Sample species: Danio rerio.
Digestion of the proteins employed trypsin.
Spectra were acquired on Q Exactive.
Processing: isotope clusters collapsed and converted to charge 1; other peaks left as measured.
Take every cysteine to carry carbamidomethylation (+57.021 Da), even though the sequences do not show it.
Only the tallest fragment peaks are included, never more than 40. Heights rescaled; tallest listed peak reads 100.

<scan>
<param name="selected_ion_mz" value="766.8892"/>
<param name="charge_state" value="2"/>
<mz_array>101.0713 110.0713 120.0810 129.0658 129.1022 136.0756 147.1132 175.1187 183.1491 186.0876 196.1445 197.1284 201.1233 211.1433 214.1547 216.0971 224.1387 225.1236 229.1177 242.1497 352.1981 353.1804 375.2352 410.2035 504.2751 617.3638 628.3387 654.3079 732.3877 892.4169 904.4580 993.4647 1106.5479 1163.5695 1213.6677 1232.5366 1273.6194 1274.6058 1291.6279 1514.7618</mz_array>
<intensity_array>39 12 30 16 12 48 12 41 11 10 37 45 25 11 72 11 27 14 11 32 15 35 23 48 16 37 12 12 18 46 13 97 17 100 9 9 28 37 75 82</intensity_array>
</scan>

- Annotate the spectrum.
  [(175.1187, "y1 +R"), (375.2352, "y3 +SL"), (504.2751, "y4 +E"), (617.3638, "y5 +L"), (732.3877, "y6 +D"), (892.4169, "y7 +C"), (993.4647, "y8 +T"), (1106.5479, "y9 +L"), (1163.5695, "y10 +G"), (1291.6279, "y11 +Q"), (242.1497, "b2 +QI"), (1273.6194, "y11-H2O"), (1274.6058, "y11-NH3"), (224.1387, "b2-H2O"), (225.1236, "b2-NH3"), (352.1981, "b3-H2O"), (353.1804, "b3-NH3"), (410.2035, "b4-NH3"), (101.0713, "a1"), (214.1547, "a2"), (186.0876, "internal QG"), (201.1233, "internal SL"), (229.1177, "internal DL")]

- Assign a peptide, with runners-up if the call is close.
  QIQGLTCDLESLR - high, 99%

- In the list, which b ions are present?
  b2.

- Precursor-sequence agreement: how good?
  Error in ppm: -1.7 (calculated m/z 766.8905).

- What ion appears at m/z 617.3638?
  The peak at m/z 617.3638 is y5: the last 5 residues (LESLR), charge 1+.

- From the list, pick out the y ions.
  y1, y3, y4, y5, y6, y7, y8, y9, y10 and y11.